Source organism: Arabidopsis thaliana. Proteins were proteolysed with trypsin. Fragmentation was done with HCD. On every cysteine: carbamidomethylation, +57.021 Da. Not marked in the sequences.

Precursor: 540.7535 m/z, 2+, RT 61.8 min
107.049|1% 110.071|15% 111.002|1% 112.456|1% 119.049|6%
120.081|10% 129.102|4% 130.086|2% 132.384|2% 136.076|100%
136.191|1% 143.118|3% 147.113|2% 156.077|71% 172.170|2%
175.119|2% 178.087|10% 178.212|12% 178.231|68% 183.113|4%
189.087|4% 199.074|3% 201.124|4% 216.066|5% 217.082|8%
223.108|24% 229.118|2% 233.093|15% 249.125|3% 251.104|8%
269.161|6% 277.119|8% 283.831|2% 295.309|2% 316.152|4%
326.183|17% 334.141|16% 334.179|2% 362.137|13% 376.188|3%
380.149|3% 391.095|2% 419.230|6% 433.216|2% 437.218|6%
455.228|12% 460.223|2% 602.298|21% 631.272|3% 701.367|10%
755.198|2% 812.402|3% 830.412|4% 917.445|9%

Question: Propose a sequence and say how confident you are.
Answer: YSEVFEGIH
Confidence in the match: very high

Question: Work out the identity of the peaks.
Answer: imm(H) at 110.07, imm(F) at 120.08, imm(Y) at 136.08, y(1) at 156.08, internal-SE-CO at 189.09, internal-SE-H2O at 199.07, internal-EV-CO at 201.12, internal-SE at 217.08, a(2) at 223.11, internal-EV at 229.12, b(2)-H2O at 233.09, internal-FE-CO at 249.13, b(2) at 251.10, y(2) at 269.16, internal-FE at 277.12, internal-SEV at 316.15, y(3) at 326.18, internal-FEG at 334.14, b(3)-H2O at 362.14, internal-EVF at 376.19, b(3) at 380.15, y(4)-H2O at 437.22, y(4) at 455.23, y(5) at 602.30, y(6) at 701.37, y(7)-H2O at 812.40, y(7) at 830.41, y(8) at 917.45

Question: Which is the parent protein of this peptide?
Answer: Casein kinase II subunit alpha-4, chloroplastic (CKA4, O64816), residues 143 to 151; it is shared, with other genes numbering 1.